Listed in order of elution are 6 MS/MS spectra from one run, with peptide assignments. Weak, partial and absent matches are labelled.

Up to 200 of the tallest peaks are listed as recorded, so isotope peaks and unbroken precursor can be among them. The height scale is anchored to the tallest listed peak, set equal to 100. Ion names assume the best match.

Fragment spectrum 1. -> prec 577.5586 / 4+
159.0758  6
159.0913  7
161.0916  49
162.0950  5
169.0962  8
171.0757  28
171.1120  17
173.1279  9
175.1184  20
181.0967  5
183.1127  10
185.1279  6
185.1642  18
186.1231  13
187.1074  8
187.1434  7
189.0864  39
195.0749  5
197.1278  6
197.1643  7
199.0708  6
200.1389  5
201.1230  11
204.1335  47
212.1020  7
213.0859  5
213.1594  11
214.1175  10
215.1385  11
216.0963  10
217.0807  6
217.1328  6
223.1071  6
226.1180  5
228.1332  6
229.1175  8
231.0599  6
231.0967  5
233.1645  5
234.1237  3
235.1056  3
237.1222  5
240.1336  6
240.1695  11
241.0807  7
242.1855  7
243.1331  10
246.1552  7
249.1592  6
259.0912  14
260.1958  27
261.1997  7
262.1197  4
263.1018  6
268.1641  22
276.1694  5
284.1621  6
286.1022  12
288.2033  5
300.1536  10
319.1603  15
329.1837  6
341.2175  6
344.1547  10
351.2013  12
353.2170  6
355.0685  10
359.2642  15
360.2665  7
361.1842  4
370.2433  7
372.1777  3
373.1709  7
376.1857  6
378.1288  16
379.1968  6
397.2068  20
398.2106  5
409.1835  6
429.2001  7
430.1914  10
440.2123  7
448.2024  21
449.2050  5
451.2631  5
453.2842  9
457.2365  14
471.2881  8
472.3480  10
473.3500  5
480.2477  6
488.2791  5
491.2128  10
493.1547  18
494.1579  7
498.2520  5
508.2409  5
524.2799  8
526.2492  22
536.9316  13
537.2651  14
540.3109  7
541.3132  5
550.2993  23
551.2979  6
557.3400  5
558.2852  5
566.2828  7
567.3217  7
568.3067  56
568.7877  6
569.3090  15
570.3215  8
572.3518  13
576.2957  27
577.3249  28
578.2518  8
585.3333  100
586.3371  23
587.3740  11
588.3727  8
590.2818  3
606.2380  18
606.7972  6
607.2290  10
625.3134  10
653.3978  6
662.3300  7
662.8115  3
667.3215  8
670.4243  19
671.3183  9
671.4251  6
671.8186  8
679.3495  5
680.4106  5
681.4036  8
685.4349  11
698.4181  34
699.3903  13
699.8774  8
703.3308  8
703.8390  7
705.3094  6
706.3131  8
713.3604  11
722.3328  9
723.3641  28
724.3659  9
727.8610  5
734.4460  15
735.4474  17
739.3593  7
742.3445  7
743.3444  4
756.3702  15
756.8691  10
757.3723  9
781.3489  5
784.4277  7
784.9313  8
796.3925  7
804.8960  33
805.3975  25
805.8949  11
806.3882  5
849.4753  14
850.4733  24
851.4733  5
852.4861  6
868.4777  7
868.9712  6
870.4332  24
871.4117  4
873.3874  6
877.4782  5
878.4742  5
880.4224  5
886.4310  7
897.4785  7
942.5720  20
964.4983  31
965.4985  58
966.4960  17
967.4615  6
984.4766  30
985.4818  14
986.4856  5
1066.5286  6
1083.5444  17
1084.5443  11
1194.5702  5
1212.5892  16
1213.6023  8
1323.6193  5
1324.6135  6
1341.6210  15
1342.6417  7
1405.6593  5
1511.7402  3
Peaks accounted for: 204.13 y2+; 319.16 y3+; 448.20 y4+; 723.36 y6+; 870.43 y7+; 984.48 y8+; 1083.54 y9+; 1212.59 y10+; 606.80 y10++; 1341.62 y11+; 671.32 y11++; 727.86 y12++; 1511.74 y13+; 756.37 y13++; 804.90 y14++; 536.93 y14+++; 242.19 b2+; 370.24 b4+; 471.29 b5+; 585.33 b6+; 698.42 b7+; 852.49 b9+; 186.12 y2-H2O+; 187.11 y2-NH3+; 430.19 y4-H2O+; 558.29 y5-H2O+; 1194.57 y10-H2O+; 1323.62 y11-H2O+; 353.22 b4-NH3+; 453.28 b5-H2O+; 567.32 b6-H2O+; 568.31 b6-NH3+; 284.16 b6-H2O++; 680.41 b7-H2O+; 557.34 a6+; 670.42 a7+; 268.16 int(IPG); 300.15 int(GIE); 329.18 int(TNI); 344.15 int(GATN); 361.18 int(VNF); 372.18 int(IEE); 373.17 int(KED); 397.21 int(PGIE); 409.18 int(NFF); 429.20 int(GIEE); 526.25 int(PGIEE); 625.31 int(PGIEEV); 398.21 int(PGIE) M+1; 449.21 y4+ M+1; 537.27 y14+++ M+1; 569.31 b6-NH3+ M+1; 586.34 b6+ M+1; 671.43 a7+ M+1; 671.82 y11++ M+1; 724.37 y6+ M+1; 756.87 y13++ M+1; 757.37 y13++ M+2; 805.40 y14++ M+1; 805.89 y14++ M+2; 985.48 y8+ M+1; 986.49 y8+ M+2; 1084.54 y9+ M+1; 1213.60 y10+ M+1; 1324.61 y11-H2O+ M+1
Suggested sequence: KLGATNIPGIEEVNFFKEDGK isolated at M+1
ID confidence: very strong

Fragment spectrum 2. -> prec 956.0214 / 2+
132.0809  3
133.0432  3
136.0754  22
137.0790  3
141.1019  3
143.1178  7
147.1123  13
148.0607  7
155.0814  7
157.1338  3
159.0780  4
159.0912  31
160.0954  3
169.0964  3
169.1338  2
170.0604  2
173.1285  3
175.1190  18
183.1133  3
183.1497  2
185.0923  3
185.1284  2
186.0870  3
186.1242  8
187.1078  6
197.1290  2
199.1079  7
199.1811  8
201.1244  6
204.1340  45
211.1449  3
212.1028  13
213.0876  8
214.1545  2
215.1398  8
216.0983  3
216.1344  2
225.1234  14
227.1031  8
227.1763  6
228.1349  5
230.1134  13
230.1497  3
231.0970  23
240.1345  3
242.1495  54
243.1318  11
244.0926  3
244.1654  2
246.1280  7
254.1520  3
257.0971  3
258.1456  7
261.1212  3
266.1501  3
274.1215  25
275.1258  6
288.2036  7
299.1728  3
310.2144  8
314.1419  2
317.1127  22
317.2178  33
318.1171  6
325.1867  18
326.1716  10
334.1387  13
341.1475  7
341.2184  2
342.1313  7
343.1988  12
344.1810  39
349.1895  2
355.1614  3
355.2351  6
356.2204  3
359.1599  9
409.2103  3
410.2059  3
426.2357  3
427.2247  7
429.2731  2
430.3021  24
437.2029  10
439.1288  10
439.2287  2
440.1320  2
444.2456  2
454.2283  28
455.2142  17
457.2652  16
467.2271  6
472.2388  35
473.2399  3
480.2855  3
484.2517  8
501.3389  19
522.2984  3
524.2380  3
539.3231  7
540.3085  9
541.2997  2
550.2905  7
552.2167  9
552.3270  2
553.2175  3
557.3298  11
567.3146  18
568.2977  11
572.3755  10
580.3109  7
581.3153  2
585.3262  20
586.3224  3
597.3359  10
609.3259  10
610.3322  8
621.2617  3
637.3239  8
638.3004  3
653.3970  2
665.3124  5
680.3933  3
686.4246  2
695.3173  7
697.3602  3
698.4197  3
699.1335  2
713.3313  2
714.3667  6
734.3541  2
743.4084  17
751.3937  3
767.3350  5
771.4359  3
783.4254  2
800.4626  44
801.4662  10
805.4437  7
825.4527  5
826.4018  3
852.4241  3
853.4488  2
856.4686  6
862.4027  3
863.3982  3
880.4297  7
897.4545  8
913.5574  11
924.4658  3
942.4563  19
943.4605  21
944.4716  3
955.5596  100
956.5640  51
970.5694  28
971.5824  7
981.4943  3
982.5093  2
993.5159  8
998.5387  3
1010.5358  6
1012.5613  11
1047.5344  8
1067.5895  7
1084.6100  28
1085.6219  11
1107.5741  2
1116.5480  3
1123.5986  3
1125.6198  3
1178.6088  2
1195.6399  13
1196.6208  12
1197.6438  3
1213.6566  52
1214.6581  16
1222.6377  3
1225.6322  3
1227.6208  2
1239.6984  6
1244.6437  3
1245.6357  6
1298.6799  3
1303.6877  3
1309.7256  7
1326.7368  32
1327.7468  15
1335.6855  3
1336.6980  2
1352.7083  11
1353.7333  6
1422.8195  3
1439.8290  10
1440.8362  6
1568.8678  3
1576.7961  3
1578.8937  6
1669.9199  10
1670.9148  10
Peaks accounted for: 147.11 y1+; 204.13 y2+; 317.22 y3+; 430.30 y4+; 501.34 y5+; 572.38 y6+; 686.42 y7+; 800.46 y9+; 970.57 y11+; 1084.61 y12+; 1213.66 y13+; 1326.74 y14+; 1439.83 y15+; 1568.87 y16+; 1669.92 y17+; 242.15 b2+; 343.20 b3+; 472.24 b4+; 585.33 b5+; 1225.63 b12+; 186.12 y2-H2O+; 187.11 y2-NH3+; 1067.59 y12-NH3+; 1195.64 y13-H2O+; 1196.62 y13-NH3+; 225.12 b2-NH3+; 325.19 b3-H2O+; 326.17 b3-NH3+; 454.23 b4-H2O+; 455.21 b4-NH3+; 567.31 b5-H2O+; 568.30 b5-NH3+; 680.39 b6-H2O+; 924.47 b8-NH3+; 981.49 b9-NH3+; 214.15 a2+; 444.25 a4+; 557.33 a5+; 1197.64 a12+; 157.13 int(AL-CO); 185.13 int(AL); 186.09 int(NA); 199.18 int(LI-CO); 212.10 int(QT-H2O); 213.09 int(TE-H2O); 215.14 int(EL-CO); 216.10 int(EN-CO); 227.18 int(LI); 228.13 int(GLG); 230.11 int(QT); 231.10 int(TE); 243.13 int(EL); 244.09 int(EN); 344.18 int(TEL); 355.24 int(ALLG); 356.22 int(ELI); 457.27 int(TELI); 473.24 b4+ M+1; 801.47 y9+ M+1; 1085.62 y12+ M+1; 1214.66 y13+ M+1; 1327.75 y14+ M+1; 1440.84 y15+ M+1; 1670.91 y17+ M+1
Suggested sequence: IQTELIENGLGGNAALLGK
ID confidence: strong

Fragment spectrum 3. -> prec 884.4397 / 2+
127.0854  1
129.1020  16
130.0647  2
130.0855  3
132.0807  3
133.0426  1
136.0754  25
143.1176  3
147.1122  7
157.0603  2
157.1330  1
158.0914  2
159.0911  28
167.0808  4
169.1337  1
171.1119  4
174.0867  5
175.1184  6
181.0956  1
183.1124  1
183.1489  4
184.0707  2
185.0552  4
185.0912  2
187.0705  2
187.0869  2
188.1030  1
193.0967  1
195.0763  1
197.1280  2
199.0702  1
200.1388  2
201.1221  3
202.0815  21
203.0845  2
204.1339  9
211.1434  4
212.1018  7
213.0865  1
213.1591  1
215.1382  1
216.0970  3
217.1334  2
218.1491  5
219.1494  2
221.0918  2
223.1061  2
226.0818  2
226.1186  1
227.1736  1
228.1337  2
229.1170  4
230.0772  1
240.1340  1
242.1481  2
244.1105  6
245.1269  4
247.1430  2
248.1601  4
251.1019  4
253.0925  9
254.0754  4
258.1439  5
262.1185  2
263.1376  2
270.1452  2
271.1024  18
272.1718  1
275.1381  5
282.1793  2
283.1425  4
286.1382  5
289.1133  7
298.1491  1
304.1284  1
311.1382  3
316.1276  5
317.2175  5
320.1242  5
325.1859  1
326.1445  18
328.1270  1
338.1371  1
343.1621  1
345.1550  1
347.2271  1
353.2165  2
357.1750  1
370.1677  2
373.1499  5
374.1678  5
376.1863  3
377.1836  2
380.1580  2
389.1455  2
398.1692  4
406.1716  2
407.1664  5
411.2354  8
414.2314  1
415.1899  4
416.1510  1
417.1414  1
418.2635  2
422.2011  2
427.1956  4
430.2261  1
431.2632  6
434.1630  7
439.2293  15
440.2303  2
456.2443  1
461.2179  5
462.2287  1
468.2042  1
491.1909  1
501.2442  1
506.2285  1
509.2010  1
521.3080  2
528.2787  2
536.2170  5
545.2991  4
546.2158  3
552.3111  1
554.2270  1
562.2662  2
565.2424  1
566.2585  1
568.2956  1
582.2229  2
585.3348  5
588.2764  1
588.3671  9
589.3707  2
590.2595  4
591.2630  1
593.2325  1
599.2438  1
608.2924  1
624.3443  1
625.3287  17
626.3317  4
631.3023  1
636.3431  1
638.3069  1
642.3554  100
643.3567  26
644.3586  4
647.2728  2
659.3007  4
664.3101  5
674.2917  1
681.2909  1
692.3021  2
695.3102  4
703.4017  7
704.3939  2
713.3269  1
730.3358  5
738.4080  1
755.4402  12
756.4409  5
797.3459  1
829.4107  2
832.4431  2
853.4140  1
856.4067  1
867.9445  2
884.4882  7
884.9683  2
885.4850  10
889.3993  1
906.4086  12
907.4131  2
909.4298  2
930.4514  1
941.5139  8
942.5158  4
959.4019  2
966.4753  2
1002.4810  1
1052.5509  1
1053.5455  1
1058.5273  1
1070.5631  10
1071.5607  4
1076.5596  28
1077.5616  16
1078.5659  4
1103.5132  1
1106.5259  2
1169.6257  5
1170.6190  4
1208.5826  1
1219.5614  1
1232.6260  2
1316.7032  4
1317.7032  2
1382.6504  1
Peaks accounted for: none
Suggested sequence: unknown

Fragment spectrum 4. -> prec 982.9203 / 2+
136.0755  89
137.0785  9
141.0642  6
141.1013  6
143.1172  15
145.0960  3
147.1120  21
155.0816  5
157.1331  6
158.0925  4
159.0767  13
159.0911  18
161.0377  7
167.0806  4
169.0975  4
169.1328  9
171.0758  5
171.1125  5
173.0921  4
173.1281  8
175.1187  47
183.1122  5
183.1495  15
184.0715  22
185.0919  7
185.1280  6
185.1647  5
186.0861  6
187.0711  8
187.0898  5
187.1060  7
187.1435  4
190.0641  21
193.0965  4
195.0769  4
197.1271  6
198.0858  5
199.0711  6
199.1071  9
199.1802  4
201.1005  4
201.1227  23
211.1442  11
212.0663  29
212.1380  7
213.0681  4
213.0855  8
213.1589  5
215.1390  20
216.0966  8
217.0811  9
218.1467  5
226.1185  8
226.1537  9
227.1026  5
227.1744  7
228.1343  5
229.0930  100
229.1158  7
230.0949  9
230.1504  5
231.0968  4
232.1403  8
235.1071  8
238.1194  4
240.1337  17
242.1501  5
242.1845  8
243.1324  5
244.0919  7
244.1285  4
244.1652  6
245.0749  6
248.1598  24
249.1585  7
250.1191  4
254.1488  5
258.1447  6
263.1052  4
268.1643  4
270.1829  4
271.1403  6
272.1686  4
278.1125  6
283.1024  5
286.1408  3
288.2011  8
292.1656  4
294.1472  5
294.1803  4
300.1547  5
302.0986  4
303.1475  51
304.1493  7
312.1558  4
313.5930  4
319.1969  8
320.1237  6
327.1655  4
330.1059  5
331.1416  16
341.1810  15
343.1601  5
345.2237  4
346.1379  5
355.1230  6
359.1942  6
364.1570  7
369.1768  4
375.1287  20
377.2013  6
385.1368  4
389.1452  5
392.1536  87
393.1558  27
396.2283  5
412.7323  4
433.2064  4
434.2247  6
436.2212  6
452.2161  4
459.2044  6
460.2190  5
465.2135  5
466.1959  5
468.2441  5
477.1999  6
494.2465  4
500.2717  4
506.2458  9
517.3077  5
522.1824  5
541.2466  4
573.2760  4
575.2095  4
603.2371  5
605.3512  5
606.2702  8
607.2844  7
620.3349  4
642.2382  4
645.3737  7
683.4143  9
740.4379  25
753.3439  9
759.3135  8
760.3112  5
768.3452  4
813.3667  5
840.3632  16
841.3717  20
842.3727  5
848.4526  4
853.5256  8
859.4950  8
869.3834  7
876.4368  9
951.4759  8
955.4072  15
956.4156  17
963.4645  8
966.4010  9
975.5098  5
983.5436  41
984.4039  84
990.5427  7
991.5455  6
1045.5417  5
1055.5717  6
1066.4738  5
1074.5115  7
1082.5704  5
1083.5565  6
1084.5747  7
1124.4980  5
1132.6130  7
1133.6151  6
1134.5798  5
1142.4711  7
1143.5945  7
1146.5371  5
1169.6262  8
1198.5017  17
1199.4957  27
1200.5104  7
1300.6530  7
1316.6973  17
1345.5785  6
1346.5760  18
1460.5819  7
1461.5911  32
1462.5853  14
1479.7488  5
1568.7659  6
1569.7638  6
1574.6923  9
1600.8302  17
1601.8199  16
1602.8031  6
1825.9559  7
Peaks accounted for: 147.11 y1+; 248.16 y2+; 319.20 y3+; 606.27 y5+; 753.34 y6+; 840.36 y7+; 955.41 y8+; 1198.50 y10+; 1345.58 y11+; 1460.58 y12+; 229.09 b2+; 392.15 b3+; 230.15 y2-H2O+; 212.07 b2-NH3+; 375.13 b3-NH3+; 603.24 b5-NH3+; 201.10 a2+; 364.16 a3+; 320.12 int(DFG); 389.15 int(WDS); 433.21 int(IDFG); 522.18 int(SFDD[+57.0215]); 136.08 Y immonium; 159.09 W immonium; 137.08 Y immonium M+1; 213.07 b2-NH3+ M+1; 230.09 b2+ M+1; 231.10 b2+ M+2; 393.16 b3+ M+1; 956.42 y8+ M+1
Suggested sequence: NNYIDFGWDSFDD[+57.0215]ATK
ID confidence: weak
Alternatives: NNYIDFGWDSFD[+57.0215]DATK, very weak

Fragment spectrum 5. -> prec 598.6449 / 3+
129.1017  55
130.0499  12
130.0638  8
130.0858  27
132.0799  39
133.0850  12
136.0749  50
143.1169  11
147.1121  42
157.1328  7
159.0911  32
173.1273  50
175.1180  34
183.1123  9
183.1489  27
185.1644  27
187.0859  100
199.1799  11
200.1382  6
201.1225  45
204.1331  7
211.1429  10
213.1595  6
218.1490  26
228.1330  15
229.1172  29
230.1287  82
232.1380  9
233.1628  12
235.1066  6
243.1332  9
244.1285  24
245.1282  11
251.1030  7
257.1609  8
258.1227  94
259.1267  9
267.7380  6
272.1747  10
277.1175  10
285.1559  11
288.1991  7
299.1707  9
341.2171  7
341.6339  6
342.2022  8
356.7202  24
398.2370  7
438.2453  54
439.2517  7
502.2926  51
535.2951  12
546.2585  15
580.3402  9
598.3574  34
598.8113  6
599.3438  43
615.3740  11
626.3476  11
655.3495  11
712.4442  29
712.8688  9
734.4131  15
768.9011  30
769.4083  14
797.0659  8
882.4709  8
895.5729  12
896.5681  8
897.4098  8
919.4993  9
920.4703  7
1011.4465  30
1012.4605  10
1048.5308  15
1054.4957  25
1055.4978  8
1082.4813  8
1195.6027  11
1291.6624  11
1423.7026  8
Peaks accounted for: 147.11 y1+; 218.15 y2+; 502.29 y6+; 615.37 y7+; 712.44 y8+; 356.72 y8++; 1048.53 y11+; 1195.60 y12+; 1423.70 y14+; 768.90 y15++; 258.12 b2+; 897.41 b7+; 1011.45 b8+; 1082.48 b9+; 129.10 y1-H2O+; 130.09 y1-NH3+; 200.14 y2-H2O+; 201.12 y2-NH3+; 1291.66 y13-NH3+; 230.13 a2+; 1054.50 a9+; 228.13 int(IGG); 285.16 int(IGGG); 299.17 int(GGLA); 342.20 int(IDL); 159.09 W immonium; 259.13 b2+ M+1; 769.41 y15++ M+1; 1055.50 a9+ M+1
Suggested sequence: AWIDLFENAPIGGGLAK with a sodium ion in place of a proton (+21.982 Da); the site is not settled
ID confidence: strong

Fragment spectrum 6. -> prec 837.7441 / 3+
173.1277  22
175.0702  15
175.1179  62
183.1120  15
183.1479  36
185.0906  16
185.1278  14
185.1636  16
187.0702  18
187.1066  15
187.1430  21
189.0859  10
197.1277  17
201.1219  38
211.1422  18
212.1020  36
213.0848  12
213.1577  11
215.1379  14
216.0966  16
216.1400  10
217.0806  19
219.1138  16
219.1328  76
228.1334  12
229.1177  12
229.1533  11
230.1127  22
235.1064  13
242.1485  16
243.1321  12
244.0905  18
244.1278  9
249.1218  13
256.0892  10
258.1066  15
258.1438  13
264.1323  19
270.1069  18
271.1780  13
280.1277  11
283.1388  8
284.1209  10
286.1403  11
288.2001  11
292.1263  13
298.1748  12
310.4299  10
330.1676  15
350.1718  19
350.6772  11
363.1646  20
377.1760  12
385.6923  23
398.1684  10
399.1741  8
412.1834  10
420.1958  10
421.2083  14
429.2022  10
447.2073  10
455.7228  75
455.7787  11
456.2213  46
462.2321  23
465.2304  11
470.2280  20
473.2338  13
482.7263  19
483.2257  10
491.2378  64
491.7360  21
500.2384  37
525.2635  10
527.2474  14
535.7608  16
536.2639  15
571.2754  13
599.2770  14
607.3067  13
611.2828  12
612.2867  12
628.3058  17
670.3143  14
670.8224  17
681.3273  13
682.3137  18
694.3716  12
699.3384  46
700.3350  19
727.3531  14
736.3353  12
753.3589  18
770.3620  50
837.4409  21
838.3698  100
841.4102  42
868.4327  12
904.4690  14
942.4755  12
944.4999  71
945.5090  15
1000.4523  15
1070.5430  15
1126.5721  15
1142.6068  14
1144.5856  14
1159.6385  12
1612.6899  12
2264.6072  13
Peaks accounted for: 219.13 y2+; 429.20 b3+; 628.31 b5+; 699.34 b6+; 350.17 b6++; 385.69 b7++; 841.41 b8+; 421.21 b8++; 500.24 b10++; 535.76 b11++; 571.28 b12++; 201.12 y2-H2O+; 607.31 y6-H2O+; 412.18 b3-NH3+; 611.28 b5-NH3+; 681.33 b6-H2O+; 682.31 b6-NH3+; 753.36 b7-NH3+; 377.18 b7-NH3++; 455.72 b9-H2O++; 491.24 b10-H2O++; 527.25 b11-NH3++; 670.31 b14-H2O++; 727.35 b15-NH3++; 770.36 b16-H2O++; 212.10 int(AAS-H2O); 230.11 int(AAS); 258.11 int(AAD); 350.68 b6++ M+1; 456.22 b9-H2O++ M+1; 491.74 b10-H2O++ M+1; 536.26 b11++ M+1
Suggested sequence: [+57.0215]-QKDQAAAASAAADTISTLDAFTSSL
ID confidence: very weak

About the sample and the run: The analysed material came from Phaeodactylum tricornutum. Conditions of this sample: material: cells. The peptides result from digestion with trypsin. Tandem mass spectra were obtained on Q Exactive Plus.